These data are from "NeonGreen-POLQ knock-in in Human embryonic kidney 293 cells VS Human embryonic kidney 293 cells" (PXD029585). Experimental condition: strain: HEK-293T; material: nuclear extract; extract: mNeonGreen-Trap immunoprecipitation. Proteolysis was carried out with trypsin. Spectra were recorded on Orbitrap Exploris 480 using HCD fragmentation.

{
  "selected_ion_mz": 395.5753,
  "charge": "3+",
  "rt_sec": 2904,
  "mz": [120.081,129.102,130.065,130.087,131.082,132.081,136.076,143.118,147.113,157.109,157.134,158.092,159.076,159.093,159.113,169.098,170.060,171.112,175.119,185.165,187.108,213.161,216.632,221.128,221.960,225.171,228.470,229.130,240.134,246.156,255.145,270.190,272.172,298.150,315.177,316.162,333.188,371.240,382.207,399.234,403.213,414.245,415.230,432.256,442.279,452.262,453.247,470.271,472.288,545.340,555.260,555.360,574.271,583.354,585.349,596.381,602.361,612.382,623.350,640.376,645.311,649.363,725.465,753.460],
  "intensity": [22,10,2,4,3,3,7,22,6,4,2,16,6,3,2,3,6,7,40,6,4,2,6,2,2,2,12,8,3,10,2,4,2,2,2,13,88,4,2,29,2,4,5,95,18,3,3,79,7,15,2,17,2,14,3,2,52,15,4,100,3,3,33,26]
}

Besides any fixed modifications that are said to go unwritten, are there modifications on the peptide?
No reportable modification.

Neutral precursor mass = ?
That works out to 1183.704 Da: (m/z − 1.00728) × 3.

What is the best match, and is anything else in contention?
#1 RLEALGLVSAR (0.99)

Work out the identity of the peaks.
131.082,SA-CO internal
143.118,LG-CO internal
157.109,y1-H2O
158.092,y1-NH3
159.076,SA internal
159.113,VS-CO internal
169.098,VS-H2O internal
171.112,LG internal
175.119,y1
185.165,LV-CO internal
187.108,VS internal
213.161,LV internal
216.632,y4++
229.130,y2-NH3
246.156,y2
270.190,b2
315.177,y3-H2O
316.162,y3-NH3
333.188,y3
371.240,a3
382.207,b3-NH3
399.234,b3
414.245,y4-H2O
415.230,y4-NH3
432.256,y4
442.279,a4
452.262,b4-H2O
453.247,b4-NH3
470.271,b4
545.340,y5
555.360,a5
583.354,b5
602.361,y6
612.382,a6
623.350,b6-NH3
640.376,b6
725.465,a7
753.460,b7

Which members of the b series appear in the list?
b2, b3, b4, b5, b6 and b7.

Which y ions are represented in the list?
y1, y2, y3, y4, y5 and y6.

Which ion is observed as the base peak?
Peak at m/z 640.376, assigned b6: the first 6 residues (RLEALG), charge 1+.

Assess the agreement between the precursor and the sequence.
Theory gives m/z 395.5752; the error is then +0.3 ppm.